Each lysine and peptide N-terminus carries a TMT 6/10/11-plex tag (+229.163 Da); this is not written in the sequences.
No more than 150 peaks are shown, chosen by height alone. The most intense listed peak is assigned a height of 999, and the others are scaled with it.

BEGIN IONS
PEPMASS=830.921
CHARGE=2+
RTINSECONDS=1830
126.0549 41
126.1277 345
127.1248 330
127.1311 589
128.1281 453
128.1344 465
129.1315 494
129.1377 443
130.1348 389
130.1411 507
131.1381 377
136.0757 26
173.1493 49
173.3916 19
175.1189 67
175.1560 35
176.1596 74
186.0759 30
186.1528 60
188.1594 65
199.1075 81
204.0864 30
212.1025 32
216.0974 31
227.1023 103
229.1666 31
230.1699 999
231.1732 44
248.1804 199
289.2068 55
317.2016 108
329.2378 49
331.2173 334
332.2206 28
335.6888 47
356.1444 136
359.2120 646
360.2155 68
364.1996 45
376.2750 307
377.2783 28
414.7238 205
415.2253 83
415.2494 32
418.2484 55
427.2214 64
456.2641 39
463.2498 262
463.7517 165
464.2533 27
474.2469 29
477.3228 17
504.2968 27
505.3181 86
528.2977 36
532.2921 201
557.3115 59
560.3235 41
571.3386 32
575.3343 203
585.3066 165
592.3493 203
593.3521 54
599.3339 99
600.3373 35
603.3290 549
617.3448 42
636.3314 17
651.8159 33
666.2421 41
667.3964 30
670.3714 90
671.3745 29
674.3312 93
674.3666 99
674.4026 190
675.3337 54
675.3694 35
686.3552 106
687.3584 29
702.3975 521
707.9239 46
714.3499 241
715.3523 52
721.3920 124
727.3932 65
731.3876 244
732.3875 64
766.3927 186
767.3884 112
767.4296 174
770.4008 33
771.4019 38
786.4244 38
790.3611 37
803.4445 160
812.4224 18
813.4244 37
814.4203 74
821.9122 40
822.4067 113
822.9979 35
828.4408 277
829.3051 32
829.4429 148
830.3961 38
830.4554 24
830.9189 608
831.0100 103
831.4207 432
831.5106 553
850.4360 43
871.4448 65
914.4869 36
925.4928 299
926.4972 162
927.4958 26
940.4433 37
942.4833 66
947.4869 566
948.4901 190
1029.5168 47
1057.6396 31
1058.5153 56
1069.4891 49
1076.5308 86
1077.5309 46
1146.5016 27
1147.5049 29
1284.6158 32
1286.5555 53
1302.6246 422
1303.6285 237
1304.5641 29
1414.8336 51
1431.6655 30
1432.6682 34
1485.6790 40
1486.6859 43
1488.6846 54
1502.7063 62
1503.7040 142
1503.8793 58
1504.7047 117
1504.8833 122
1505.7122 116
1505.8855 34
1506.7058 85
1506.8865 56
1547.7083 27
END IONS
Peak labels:
mz,ion
126.1277,reporter ion
127.1248,reporter ion
127.1311,reporter ion
128.1281,reporter ion
128.1344,reporter ion
129.1315,reporter ion
129.1377,reporter ion
130.1348,reporter ion
130.1411,reporter ion
131.1381,reporter ion
230.1699,whole tag
231.1732,whole tag 13C
331.2173,a(1)
332.2206,a(1) 13C
356.1444,int. PEE
359.2120,b(1)
360.2155,b(1) 13C
376.2750,y(1)
377.2783,y(1) 13C
456.2641,b(2)
474.2469,y(6)(2+)
505.3181,y(2)
557.3115,a(3)
585.3066,b(3)
592.3493,y(3)
593.3521,y(3) 13C
651.8159,y(9)(2+)
686.3552,a(4)
687.3584,a(4) 13C
714.3499,b(4)
715.3523,b(4) 13C
721.3920,y(4)
821.9122,precursor-H2O(2+)
822.4067,precursor-NH3(2+)
830.9189,precursor(2+)
831.4207,precursor(2+) 13C
850.4360,y(5)
940.4433,b(6)
947.4869,y(6)
948.4901,y(6) 13C
1058.5153,y(7)-H2O
1069.4891,b(7)
1076.5308,y(7)
1077.5309,y(7) 13C
1284.6158,y(9)-H2O
1302.6246,y(9)
1303.6285,y(9) 13C
Assignment: EPEEPEESEK (0.99)
Formula: C65[13C]8H115N13[15N]2O28 | Monoisotopic mass: 1659.8245 Da | Intensity explained: 55% | Bonds covered: 9 of 9 | Protein: TBC1 domain family member 30 (blobby, A0A0B4LH08) | Species: Drosophila melanogaster | Observed mass: 1659.827 Da | Residues whose order the peaks leave open: none

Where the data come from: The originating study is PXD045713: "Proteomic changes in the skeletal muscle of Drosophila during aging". Origin (species): Drosophila melanogaster. The protein sample was treated with trypsin for digestion. The measurements used Orbitrap Fusion as the mass spectrometer and HCD for fragmentation.